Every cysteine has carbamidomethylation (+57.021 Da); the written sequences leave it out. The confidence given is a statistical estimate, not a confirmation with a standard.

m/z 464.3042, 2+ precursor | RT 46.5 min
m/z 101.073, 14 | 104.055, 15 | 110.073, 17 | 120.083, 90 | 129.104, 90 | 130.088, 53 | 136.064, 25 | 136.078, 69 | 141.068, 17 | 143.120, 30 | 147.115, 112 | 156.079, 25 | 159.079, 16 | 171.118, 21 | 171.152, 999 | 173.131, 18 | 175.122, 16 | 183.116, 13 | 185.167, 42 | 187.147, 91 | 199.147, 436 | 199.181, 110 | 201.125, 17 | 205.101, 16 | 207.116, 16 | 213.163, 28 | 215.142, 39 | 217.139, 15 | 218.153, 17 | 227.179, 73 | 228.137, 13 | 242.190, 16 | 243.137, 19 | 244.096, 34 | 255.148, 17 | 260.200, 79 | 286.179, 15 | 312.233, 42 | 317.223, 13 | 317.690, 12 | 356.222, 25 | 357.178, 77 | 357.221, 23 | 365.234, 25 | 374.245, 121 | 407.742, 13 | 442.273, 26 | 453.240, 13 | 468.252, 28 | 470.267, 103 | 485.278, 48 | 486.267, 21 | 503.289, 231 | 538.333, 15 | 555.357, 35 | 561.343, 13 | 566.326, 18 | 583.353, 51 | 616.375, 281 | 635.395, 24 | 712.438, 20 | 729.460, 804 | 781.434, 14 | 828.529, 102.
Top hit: VVLIENLK (99%)
Explained intensity: 81% | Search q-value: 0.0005 | Order not fixed by the main ion series: none
Peak identities: 147.115: y(1) | 260.200: y(2) | 374.245: y(3) | 503.289: y(4) | 616.375: y(5) | 729.460: y(6) | 365.234: y(6)^2+ | 828.529: y(7) | 199.147: b(2) | 312.233: b(3) | 129.104: y(1)-18 | 130.088: y(1)-17 | 242.190: y(2)-18 | 357.221: y(3)-17 | 485.278: y(4)-18 | 486.267: y(4)-17 | 712.438: y(6)-17 | 171.152: a(2) | 185.167: internal VL-28 | 199.181: internal LI-28 | 213.163: internal VL | 215.142: internal IE-28 | 227.179: internal LI | 228.137: internal NL | 243.137: internal IE | 244.096: internal EN | 356.222: internal LIE | 470.267: internal LIEN

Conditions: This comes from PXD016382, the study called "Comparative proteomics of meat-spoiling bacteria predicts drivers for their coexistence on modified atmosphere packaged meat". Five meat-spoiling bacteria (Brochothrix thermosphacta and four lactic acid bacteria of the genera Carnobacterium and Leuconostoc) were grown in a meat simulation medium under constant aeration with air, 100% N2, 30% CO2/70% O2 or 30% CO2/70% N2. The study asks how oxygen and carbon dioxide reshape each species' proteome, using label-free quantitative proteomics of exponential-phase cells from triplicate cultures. Sample conditions: material: bacterial cells; medium: meat simulation medium; time: exponential growth phase. Digestion of the proteins employed trypsin. MS/MS on Q Exactive HF-X, fragmentation by HCD.